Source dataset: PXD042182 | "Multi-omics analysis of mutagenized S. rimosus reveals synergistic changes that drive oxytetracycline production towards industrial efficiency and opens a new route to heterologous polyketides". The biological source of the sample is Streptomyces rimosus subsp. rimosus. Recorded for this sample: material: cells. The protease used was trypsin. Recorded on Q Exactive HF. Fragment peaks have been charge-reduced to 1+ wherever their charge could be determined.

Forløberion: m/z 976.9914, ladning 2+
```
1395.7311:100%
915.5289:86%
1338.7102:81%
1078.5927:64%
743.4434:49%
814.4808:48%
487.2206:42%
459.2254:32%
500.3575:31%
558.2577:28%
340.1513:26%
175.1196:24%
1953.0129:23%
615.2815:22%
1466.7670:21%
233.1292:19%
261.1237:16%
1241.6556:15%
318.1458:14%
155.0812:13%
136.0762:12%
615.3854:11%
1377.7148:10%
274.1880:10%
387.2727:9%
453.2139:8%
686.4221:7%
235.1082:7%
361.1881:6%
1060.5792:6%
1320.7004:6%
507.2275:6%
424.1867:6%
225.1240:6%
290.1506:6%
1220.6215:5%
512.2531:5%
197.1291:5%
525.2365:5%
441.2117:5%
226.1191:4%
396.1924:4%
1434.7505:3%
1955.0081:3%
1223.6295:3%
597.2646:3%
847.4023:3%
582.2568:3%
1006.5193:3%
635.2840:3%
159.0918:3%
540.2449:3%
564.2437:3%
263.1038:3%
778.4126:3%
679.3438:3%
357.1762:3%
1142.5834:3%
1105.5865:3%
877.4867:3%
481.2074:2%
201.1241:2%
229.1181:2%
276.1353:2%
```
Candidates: {"[-17.0265]-QIDFAGPYYTAGADLLVR": "99%"}
Elemental formula: C91H133N21O27
Monoisotopic mass: 1951.9680 Da
Mass error: +0.1 ppm
Intensity explained: 89%
Backbone bonds with an ion: 16 of 17
Peak annotations: {"immonium Y": 136.0762, "int(GP)": 155.0812, "y1": 175.1196, "a2": 197.1291, "int(ID-CO)": 201.1241, "b2": 225.1240, "int(AGP)": 226.1191, "int(ID)": 229.1181, "int(PY-CO)": 233.1292, "int(DF-CO)": 235.1082, "int(PY)": 261.1237, "int(DF)": 263.1038, "y2": 274.1880, "int(FAG)": 276.1353, "int(GPY)": 318.1458, "b3": 340.1513, "int(GADL)": 357.1762, "y3": 387.2727, "int(PYY)": 424.1867, "a4": 459.2254, "int(GPYY)": 481.2074, "b4": 487.2206, "y4": 500.3575, "int(PYYT)": 525.2365, "b5-H2O": 540.2449, "b5": 558.2577, "b6-H2O": 597.2646, "b6": 615.2815, "y5": 615.3854, "y6": 686.4221, "y7": 743.4434, "y8": 814.4808, "y9": 915.5289, "y10-H2O": 1060.5792, "y10": 1078.5927, "y11": 1241.6556, "y12-H2O": 1320.7004, "y12": 1338.7102, "y13-H2O": 1377.7148, "y13": 1395.7311, "y14": 1466.7670}